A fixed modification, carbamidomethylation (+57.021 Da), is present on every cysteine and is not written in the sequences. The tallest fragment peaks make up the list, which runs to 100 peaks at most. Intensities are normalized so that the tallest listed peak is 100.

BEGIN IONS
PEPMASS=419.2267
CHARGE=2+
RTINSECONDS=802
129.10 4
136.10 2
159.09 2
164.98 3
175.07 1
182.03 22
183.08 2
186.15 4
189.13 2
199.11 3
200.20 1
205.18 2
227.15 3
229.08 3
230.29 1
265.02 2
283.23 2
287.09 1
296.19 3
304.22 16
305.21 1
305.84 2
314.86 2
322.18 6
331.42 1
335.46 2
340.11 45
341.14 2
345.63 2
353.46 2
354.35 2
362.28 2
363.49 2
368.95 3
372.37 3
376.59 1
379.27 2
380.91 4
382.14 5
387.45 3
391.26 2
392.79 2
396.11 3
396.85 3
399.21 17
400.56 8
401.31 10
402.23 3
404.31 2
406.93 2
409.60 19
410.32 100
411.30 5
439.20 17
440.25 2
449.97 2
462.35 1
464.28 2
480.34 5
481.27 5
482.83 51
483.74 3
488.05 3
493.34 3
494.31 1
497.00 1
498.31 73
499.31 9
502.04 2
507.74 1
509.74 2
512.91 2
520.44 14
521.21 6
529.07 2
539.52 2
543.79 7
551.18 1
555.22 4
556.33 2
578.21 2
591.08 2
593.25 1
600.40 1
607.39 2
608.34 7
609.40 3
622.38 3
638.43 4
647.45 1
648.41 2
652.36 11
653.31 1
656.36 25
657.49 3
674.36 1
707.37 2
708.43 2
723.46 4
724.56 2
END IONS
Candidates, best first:
  GKNVVGTY (prob. 98%)
Mass error: -0.4 ppm; Intensity explained: 54%; From protein: 6-phosphogluconate dehydrogenase, NADP(+)-dependent, decarboxylating (gndA, P80859); Location: 48-55; Measured neutral mass: 836.439 Da; Cleavage: one end was not made by the enzyme; Stretches of unproven order: G1-K2, N3-V4
Peak labels:
182.03 → y1
340.11 → y3
439.20 → y4
652.36 → y6
186.15 → b2
399.21 → b4
498.31 → b5
555.22 → b6
656.36 → b7
382.14 → b4-NH3
480.34 → b5-H2O
481.27 → b5-NH3
638.43 → b7-H2O
410.32 → prec-H2O++
136.10 → imm Y
440.25 → y4 iso1
499.31 → b5 iso1
556.33 → b6 iso1
653.31 → y6 iso1
657.49 → b7 iso1

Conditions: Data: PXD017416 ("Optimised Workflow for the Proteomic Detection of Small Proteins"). Species of origin: Bacillus subtilis subsp. subtilis str. 168. Sample conditions: strain: 168 trp+; material: cells (intracellular proteins); extract: Arg-C digest; method: LTQ Orbitrap Elite, CID. The data were collected using CID fragmentation. Low-resolution MS/MS; allow 0.5 m/z on fragment masses.